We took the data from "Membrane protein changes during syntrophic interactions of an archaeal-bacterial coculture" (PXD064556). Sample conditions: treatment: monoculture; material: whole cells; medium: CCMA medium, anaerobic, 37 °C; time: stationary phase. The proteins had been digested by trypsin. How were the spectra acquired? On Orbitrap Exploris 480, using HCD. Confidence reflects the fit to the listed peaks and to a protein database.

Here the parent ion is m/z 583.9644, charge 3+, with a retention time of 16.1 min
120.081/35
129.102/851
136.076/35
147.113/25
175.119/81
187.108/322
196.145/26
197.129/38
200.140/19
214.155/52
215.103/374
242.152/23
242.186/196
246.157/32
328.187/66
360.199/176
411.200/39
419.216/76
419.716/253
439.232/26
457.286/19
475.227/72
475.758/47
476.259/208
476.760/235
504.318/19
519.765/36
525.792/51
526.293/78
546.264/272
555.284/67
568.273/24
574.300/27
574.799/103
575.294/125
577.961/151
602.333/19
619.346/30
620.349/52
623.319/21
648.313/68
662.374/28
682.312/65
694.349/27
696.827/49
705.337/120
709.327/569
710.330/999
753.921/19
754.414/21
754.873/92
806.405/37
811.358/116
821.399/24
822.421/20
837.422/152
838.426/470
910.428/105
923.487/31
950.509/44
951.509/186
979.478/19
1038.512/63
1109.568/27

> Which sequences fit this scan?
{"QLVNGEAKVENEYTR": "confident, 99%"}

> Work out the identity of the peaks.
{"imm Y": 136.08, "y1": 175.12, "a2": 214.16, "b2": 242.15, "y3": 439.23, "y8^2": 519.77, "y9^2": 555.28, "y4": 568.27, "precursor-H2O^3": 577.96, "b6-H2O": 623.32, "y11^2": 648.31, "y5": 682.31, "b7-H2O": 694.35, "y12-NH3^2": 696.83, "y12^2": 705.34, "y13^2": 754.87, "y6": 811.36, "y7": 910.43, "y9": 1109.57}
Probably mixed in: DVLKYADNAR (2+, m/z 582.81): b2 215.10, y2 246.16, b3 328.19, y3 360.20, y4 475.23, y5 546.26, b5 619.35, y6 709.33, y7 837.42, y8 950.51